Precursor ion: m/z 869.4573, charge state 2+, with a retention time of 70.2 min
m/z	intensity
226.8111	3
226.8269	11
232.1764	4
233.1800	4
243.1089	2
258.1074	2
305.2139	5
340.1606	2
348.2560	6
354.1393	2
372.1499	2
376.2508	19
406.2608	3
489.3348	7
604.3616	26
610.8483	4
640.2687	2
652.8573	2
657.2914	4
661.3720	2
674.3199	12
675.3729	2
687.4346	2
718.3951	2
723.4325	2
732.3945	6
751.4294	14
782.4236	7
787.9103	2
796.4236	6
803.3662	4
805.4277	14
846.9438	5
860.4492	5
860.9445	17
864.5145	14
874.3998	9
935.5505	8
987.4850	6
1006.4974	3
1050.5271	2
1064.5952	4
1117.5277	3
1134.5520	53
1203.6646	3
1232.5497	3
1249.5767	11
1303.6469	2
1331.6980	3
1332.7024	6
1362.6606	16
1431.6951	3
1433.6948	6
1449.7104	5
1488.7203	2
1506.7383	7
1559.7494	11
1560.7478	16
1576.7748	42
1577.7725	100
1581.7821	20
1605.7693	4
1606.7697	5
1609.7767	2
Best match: (tmtpro)-ALDFIAERENQQ [near certain, 99%]
Chemical formula: C69[13C]7H121N19[15N]2O25
Calculated monoisotopic mass: 1736.9018 Da
Matched intensity: 49%
Bonds covered: 11 of 11
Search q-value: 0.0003
Neutral mass: 1736.900 Da
Residues the ladder does not order: none
Peaks accounted for: 674.3199 -> y5 | 803.3662 -> y6 +E | 874.3998 -> y7 +A | 987.4850 -> y8 +I | 1134.5520 -> y9 +F | 1249.5767 -> y10 +D | 1362.6606 -> y11 +L | 376.2508 -> b1 +(tmtpro)-A | 489.3348 -> b2 +L | 604.3616 -> b3 +D | 751.4294 -> b4 +F | 864.5145 -> b5 +I | 935.5505 -> b6 +A | 1064.5952 -> b7 +E | 610.8483 -> b8²⁺ +R | 675.3729 -> b9²⁺ +E | 732.3945 -> b10²⁺ +N | 796.4236 -> b11²⁺ +Q | 258.1074 -> y2-NH3 | 372.1499 -> y3-NH3 | 657.2914 -> y5-NH3 | 1117.5277 -> y9-NH3 | 1232.5497 -> y10-NH3 | 1203.6646 -> b8-NH3 | 1332.7024 -> b9-NH3 | 787.9103 -> b11-NH3²⁺ | 348.2560 -> a1 | 723.4325 -> a4 | 860.4492 -> precursor-H2O²⁺ | 860.9445 -> precursor-NH3²⁺ | 243.1089 -> internal NQ | 305.2139 -> tag ion

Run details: Proteolytic enzyme: trypsin. Measurements were performed with Orbitrap Fusion Lumos as the instrument.